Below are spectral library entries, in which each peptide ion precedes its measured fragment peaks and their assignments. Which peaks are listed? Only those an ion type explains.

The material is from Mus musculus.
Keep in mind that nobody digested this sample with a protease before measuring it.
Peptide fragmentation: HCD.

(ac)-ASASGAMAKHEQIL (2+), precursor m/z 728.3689
(132.102, 0.184) y(1)
(183.077, 0.409) b(2)-H2O
(201.088, 0.629) b(2)
(216.098, 0.223) internal ASG
(245.187, 0.171) y(2)
(254.114, 1.000) b(3)-H2O
(272.125, 0.819) b(3)
(287.135, 0.192) internal ASGA
(341.146, 0.202) b(4)-H2O
(359.157, 0.248) b(4)
(398.168, 0.508) b(5)-H2O
(416.179, 0.223) b(5)
(487.216, 0.421) b(6)
(542.249, 0.223) b(11)(2+)
(606.278, 0.797) b(12)(2+)
(639.347, 0.263) y(5)
(662.820, 0.184) b(13)(2+)
(767.443, 0.155) y(6)
(838.480, 0.159) y(7)
(969.520, 0.194) y(8)
(1097.579, 0.217) y(10)
(1184.612, 0.252) y(11)
Match confidence: 99%

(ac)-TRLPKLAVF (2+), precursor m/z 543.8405
(116.071, 0.105) a(1)
(120.081, 1.000) Imm-F
(166.087, 0.430) y(1)
(265.155, 0.451) y(2)
(300.167, 0.235) b(2)
(367.240, 0.674) b(6)-H2O(2+)
(376.245, 0.241) b(6)(2+)
(411.764, 0.878) b(7)(2+)
(413.251, 0.391) b(3)
(461.298, 0.411) b(8)(2+)
(509.345, 0.147) internal PKLAV
(638.399, 0.558) b(5)
(723.489, 0.126) a(6)
(751.483, 0.301) b(6)
(794.526, 0.149) a(7)
(822.520, 0.475) b(7)
Match confidence: 99%

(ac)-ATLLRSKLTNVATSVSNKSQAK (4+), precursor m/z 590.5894
(114.055, 0.187) b(1)
(129.103, 1.000) y(1)-H2O
(130.086, 0.197) y(1)-NH3
(147.113, 0.272) y(1)
(201.124, 0.419) y(2)-NH3
(215.103, 0.249) b(2)
(218.150, 0.185) y(2)
(328.187, 0.163) b(3)
(381.709, 0.222) y(7)(2+)
(431.243, 0.732) y(8)(2+)
(433.241, 0.358) y(4)
(454.290, 0.177) b(8)-H2O(2+)
(525.284, 0.192) y(10)(2+)
(560.802, 0.391) y(11)(2+)
(562.326, 0.282) b(16)(3+)
(586.086, 0.355) precursor-H2O(4+)
(586.335, 0.541) precursor-NH3(4+)
(667.357, 0.170) y(13)(2+)
(675.379, 0.206) y(6)
(717.882, 0.260) y(14)(2+)
(749.432, 0.166) y(21)(3+)
(762.411, 0.486) y(7)
(812.500, 0.164) b(7)
Match confidence: 99%